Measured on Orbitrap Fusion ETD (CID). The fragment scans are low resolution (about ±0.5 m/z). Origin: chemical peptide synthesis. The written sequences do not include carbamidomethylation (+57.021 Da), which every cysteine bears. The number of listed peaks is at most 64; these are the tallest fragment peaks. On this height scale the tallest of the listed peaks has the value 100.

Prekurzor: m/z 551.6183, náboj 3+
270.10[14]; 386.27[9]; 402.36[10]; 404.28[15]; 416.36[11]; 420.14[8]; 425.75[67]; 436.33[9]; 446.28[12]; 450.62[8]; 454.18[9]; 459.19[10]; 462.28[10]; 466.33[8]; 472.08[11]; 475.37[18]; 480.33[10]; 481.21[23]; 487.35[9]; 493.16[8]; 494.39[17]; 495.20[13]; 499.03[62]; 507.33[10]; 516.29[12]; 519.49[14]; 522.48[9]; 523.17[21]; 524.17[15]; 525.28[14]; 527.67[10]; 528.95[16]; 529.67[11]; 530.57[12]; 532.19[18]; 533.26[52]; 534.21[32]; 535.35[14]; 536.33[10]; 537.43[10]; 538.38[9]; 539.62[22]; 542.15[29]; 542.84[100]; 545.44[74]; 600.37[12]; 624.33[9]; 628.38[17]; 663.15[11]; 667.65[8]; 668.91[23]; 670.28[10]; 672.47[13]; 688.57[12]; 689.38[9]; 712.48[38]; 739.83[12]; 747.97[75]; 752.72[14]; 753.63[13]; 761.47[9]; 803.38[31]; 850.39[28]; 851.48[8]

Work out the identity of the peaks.
480.33 y4
537.43 y5
624.33 y6
850.39 y8
425.75 y8^2
494.39 y9^2
600.37 y11^2
668.91 y12^2
712.48 y13^2
747.97 y14^2
499.03 y14^3
454.18 b5
803.38 b8
402.36 b8^2
672.47 b14^2
462.28 y4-H2O
851.48 y8 M+1

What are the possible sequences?
SAASHVLHPESGLGYK
How sure: 99%

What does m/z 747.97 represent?
At m/z 747.97 the ion is y14^2, which denotes the last 14 residues (ASHVLHPESGLGYK), charge 2+.

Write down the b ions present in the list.
b5, b8 and b14.

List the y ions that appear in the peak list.
y4, y5, y6, y8, y9, y11, y12, y13 and y14.